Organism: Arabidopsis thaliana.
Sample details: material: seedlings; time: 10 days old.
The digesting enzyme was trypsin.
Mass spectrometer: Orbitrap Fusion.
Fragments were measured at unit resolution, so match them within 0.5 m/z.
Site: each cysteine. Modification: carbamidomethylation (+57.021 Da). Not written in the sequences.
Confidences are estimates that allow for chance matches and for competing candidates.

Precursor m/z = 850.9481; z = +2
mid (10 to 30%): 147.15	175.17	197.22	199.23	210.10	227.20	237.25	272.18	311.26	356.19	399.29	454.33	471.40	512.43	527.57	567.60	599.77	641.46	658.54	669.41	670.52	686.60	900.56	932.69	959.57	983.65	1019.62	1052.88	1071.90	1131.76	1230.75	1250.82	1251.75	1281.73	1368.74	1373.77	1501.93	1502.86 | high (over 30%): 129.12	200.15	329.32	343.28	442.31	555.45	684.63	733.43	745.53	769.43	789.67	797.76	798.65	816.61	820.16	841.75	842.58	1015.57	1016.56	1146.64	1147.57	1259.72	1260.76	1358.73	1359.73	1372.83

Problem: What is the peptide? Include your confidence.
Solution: AKEILMDESNVQPVK
How sure: 99%

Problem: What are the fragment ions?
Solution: {"343.28": "y3", "1146.64": "y10", "1259.72": "y11", "129.12": "y1-H2O", "841.75": "precursor-H2O^2", "1147.57": "y10 M+1", "1260.76": "y11 M+1", "442.31": "b4", "1015.57": "y9", "200.15": "b2", "329.32": "b3", "555.45": "b5", "1372.83": "y12", "684.63": "y6", "1359.73": "b12 M+1", "1016.56": "y9 M+1", "1358.73": "b12", "1373.77": "y12 M+1", "900.56": "y8", "686.60": "b6", "1501.93": "y13", "1502.86": "y13 M+1", "658.54": "a6", "669.41": "b6-NH3", "147.15": "y1", "471.40": "y4", "1230.75": "b11", "454.33": "y4-NH3", "311.26": "b3-H2O", "1131.76": "b10"}

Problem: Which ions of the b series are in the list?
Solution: b2, b3, b4, b5, b6, b10, b11 and b12.

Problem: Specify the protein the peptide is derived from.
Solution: Serine/threonine-protein phosphatase PP2A-3 catalytic subunit (PP2A3, Q07100), residues 39 to 53; the same sequence is also encoded elsewhere (other genes: 3).

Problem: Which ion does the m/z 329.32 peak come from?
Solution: The signal at m/z 329.32 is annotated b3: the first 3 residues (AKE), charge 1+.

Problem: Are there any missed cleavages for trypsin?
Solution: Missed cleavages: 1; C-terminal to K2.